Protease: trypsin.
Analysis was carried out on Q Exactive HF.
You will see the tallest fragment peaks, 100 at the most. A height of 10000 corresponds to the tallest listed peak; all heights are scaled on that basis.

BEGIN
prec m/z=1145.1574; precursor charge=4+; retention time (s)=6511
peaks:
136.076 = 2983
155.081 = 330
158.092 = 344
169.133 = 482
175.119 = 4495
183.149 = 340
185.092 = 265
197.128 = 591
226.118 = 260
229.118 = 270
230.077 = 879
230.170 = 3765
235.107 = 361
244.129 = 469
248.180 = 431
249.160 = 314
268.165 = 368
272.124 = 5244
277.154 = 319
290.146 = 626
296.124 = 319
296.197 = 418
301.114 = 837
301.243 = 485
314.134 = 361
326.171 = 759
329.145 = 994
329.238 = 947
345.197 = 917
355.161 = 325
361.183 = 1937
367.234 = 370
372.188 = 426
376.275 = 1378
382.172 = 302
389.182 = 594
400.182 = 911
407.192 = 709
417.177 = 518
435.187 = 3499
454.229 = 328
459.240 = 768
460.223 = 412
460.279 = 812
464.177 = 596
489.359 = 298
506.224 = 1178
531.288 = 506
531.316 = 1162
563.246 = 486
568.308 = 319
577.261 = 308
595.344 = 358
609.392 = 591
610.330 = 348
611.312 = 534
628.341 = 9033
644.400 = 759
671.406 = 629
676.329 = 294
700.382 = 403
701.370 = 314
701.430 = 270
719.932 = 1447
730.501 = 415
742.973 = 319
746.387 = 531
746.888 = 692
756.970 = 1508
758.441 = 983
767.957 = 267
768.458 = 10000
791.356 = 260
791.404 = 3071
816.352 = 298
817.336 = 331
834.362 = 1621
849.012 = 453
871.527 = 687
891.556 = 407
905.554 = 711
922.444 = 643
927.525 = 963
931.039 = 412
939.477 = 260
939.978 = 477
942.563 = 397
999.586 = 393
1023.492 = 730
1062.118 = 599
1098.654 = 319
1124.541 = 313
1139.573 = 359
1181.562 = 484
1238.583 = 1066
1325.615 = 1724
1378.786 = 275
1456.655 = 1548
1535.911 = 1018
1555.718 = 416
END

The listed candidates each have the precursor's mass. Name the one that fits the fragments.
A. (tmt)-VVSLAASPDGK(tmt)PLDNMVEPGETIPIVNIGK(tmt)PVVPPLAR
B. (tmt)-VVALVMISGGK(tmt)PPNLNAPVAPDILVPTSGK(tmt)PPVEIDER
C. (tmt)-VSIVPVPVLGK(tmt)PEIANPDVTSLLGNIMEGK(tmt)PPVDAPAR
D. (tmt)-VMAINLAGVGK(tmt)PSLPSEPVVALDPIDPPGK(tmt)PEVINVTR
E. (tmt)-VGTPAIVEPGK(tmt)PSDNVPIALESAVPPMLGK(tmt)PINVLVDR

Candidate D, (tmt)-VMAINLAGVGK(tmt)PSLPSEPVVALDPIDPPGK(tmt)PEVINVTR. How many b and y ions does each candidate match? 2 for A, 3 for B, 3 for C, 21 for D and 3 for E.

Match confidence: confident, 99%
Interpreted peaks: 175.12: y1; 701.43: y6; 927.53: y8; 671.41: y10 2+; 719.93: y11 2+; 1535.91: y12; 768.46: y12 2+; 931.04: y15 2+; 329.24: b1; 460.28: b2; 531.32: b3; 644.40: b4; 758.44: b5; 871.53: b6; 942.56: b7; 999.59: b8; 1098.65: b9; 756.97: b11 2+; 849.01: b13 2+; 905.55: b14 2+; 1062.12: b17 2+; 158.09: y1-NH3; 301.24: a1; 296.12: PSE-H2O internal; 296.20: PVV internal; 314.13: PSE internal; 326.17: EPV internal; 367.23: PVVA internal; 595.34: PVVALD internal; 609.39: PPGK(tmt) internal; 230.17: tag ion